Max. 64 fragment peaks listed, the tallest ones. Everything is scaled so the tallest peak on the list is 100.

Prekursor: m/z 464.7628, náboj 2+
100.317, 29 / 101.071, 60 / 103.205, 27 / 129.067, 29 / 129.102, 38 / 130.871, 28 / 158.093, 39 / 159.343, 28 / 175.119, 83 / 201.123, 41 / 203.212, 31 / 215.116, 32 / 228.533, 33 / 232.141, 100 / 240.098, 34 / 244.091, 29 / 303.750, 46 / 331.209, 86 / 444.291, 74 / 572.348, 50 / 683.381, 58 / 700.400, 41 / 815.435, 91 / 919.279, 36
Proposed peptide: IDQQLVGR [very strong]
Formula: C39H69N13O13; Intensity explained: 69%; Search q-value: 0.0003; Precursor neutral mass: 927.511 Da
Labelled peaks:
y1+ 175.119
y2+ 232.141
y3+ 331.209
y4+ 444.291
y5+ 572.348
y6+ 700.400
y7+ 815.435
y1-NH3+ 158.093
y2-NH3+ 215.116
y6-NH3+ 683.381
a2+ 201.123
internal-DQ 244.091
imm(Q) 101.071

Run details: Taxonomy: Drosophila melanogaster. Sample details: extract: affinity pull-down. The proteins underwent trypsin digestion. The measurements used Q Exactive as the mass spectrometer and HCD for fragmentation.